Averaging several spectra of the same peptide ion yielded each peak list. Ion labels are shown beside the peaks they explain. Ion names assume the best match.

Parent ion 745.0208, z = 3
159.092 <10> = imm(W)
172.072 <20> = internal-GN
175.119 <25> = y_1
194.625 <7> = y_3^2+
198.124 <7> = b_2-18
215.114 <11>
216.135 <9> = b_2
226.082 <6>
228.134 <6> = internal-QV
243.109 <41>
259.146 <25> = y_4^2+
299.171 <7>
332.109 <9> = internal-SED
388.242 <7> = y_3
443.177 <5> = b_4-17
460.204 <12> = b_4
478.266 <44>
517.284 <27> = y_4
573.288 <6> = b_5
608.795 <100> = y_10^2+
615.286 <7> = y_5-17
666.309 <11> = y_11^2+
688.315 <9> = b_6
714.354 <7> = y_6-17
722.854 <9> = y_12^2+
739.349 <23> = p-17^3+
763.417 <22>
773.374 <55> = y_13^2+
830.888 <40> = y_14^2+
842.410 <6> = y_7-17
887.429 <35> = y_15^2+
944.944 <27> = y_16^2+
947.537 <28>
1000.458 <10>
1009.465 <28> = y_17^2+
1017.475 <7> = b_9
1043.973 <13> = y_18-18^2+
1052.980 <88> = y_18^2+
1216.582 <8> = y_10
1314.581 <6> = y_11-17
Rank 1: KSEDIDTIDGNWQVDEGRR (0.99)
Modifications: none
Monoisotopic mass: 2232.0407 Da

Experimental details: The sample was sourced from Escherichia coli. Dissociation method: HCD.